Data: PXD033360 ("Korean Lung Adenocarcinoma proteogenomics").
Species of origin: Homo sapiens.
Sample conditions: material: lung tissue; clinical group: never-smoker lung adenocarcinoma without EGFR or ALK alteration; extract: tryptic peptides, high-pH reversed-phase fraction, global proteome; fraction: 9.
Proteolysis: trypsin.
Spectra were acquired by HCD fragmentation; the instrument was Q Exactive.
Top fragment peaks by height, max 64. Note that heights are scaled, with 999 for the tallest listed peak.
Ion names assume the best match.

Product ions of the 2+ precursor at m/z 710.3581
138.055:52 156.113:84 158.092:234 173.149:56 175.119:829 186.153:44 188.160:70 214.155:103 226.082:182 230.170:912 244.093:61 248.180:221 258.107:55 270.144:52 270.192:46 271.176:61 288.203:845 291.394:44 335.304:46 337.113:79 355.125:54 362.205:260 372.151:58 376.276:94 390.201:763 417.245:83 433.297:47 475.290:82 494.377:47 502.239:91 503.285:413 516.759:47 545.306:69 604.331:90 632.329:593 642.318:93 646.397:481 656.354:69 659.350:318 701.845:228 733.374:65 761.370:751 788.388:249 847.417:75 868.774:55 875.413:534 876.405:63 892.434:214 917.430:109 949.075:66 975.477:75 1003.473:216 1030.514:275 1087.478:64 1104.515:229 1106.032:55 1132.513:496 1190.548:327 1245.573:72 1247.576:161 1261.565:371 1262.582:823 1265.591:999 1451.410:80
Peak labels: 175.119 [y1], 288.203 [y2], 417.245 [y3], 545.306 [y4], 659.350 [y5], 788.388 [y6], 917.430 [y7], 1030.514 [y8], 390.201 [b1], 503.285 [b2], 632.329 [b3], 761.370 [b4], 875.413 [b5], 1003.473 [b6], 1132.513 [b7], 158.092 [y1-NH3], 270.192 [y2-H2O], 271.176 [y2-NH3], 642.318 [y5-NH3], 362.205 [a1], 475.290 [a2], 604.331 [a3], 733.374 [a4], 847.417 [a5], 975.477 [a6], 1104.515 [a7], 701.845 [prec-NH3^2], 226.082 [int. EN-H2O], 244.093 [int. EN], 258.107 [int. QE], 372.151 [int. ENQ], 230.170 [cleaved tag]
Match: [TMT6plex]-C[Carbamidomethyl]LEENQELR [confident]
Calculated monoisotopic mass: 1418.7027 Da; Precursor mass error: -0.7 ppm; Matched intensity: 65%; Cleavages seen: 8 of 8; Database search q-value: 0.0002; Protein: NF-kappa-B essential modulator (IKBKG, Q9Y6K9); Protein positions: 54-62; Precursor neutral mass: 1418.702 Da; Residues the ladder does not order: none